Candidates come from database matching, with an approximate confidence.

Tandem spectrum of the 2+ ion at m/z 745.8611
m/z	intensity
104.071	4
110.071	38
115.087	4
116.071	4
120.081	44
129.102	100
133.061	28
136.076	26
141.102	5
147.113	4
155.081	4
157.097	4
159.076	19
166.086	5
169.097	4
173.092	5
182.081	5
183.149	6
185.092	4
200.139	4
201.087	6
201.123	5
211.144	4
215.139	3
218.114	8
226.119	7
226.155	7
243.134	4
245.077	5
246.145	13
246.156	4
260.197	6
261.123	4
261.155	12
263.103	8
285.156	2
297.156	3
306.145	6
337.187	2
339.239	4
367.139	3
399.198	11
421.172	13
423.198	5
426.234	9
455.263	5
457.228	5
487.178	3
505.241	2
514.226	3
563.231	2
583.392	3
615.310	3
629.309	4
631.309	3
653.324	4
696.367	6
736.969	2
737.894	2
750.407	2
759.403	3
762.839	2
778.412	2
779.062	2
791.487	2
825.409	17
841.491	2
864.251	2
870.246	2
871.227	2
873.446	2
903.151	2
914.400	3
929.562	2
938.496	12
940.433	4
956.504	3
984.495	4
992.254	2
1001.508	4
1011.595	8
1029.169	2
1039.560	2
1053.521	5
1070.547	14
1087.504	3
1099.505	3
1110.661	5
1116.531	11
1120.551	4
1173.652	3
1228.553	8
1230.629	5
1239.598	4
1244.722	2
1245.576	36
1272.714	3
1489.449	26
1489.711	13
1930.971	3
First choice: SAFDPLKNQDEIN
Assignment confidence: almost certain, 99%
Elemental formula: C64H99N17O24; Share of listed intensity explained: 30%; Cleavages seen: 10 of 12; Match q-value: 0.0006; Precursor neutral mass: 1489.708 Da
Fragment ions:
120.081  imm. F
133.061  y1+
159.076  b2+
246.145  y2+
306.145  b3+
339.239  int. PLK
421.172  b4+
487.178  int. NQDE
631.309  b6+
696.367  int. PLKNQD
759.403  b7+
873.446  b8+
1001.508  b9+
1053.521  y9-NH3+
1070.547  y9+
1099.505  b10-NH3+
1116.531  b10+
1228.553  b11-NH3+
1245.576  b11+

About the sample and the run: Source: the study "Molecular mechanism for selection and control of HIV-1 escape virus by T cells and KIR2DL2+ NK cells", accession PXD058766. The study's record names Homo sapiens and Human immunodeficiency virus 1. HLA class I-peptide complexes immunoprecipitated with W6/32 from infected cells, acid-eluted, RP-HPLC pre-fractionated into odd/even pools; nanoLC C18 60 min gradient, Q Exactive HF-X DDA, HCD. Sample details: strain: CD4.221-C*12:02; material: B lymphoblastoid cells; treatment: HIV-1 NL4-3 PolV472A infection; genotype: virus Pol V472A mutant; time: 3 days post infection; extract: HLA class I peptides (W6/32 immunoprecipitation); fraction: even fraction pool. The samples were not digested with a protease.